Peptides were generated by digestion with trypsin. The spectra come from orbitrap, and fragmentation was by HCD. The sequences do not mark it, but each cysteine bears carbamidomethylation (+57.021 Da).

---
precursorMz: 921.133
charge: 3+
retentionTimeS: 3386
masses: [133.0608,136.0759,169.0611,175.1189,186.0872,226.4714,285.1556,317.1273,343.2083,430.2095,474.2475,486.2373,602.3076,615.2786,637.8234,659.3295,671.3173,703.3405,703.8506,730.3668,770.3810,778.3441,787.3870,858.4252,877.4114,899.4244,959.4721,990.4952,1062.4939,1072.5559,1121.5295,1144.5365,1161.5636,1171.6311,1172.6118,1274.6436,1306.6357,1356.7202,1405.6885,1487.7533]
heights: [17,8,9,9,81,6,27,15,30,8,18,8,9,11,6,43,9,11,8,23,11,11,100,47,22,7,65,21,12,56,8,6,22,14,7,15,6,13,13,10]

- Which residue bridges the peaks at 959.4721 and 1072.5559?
  It works out to 113.0838, which fits leucine or isoleucine (L/I) (residue mass 113.0841).

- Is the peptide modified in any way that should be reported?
  No modifications to list.

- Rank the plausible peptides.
  1. ANVPASMVEYVIMGQVLTAGAGQMPAR, near certain, 99%

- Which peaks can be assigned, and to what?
  787.3870: y8 | 186.0872: b2 | 959.4721: y10 | 1072.5559: y11 | 858.4252: y9 | 659.3295: y6 | 343.2083: y3 | 285.1556: b3 | 730.3668: y7 | 1161.5636: b11 | 474.2475: y4 | 1274.6436: b12 | 317.1273: int. MGQ | 1171.6311: y12 | 1405.6885: b13 | 1062.4939: b10 | 770.3810: b8 | 615.2786: int. PASMVE | 1487.7533: y15 | 175.1189: y1 | 169.0611: b2-NH3 | 602.3076: y5 | 671.3173: b7 | 486.2373: int. PASMV | 136.0759: Imm-Y | 430.2095: int. IMGQ | 899.4244: b9 | 1144.5365: b11-NH3

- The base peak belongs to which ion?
  For m/z 787.3870, the assignment is y8: the last 8 residues (GAGQMPAR), charge 1+.

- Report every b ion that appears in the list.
  b2, b3, b7, b8, b9, b10, b11, b12 and b13.

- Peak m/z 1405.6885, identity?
  m/z: 1405.6885 | Ion: b13 | Description: the first 13 residues (ANVPASMVEYVIM), charge 1+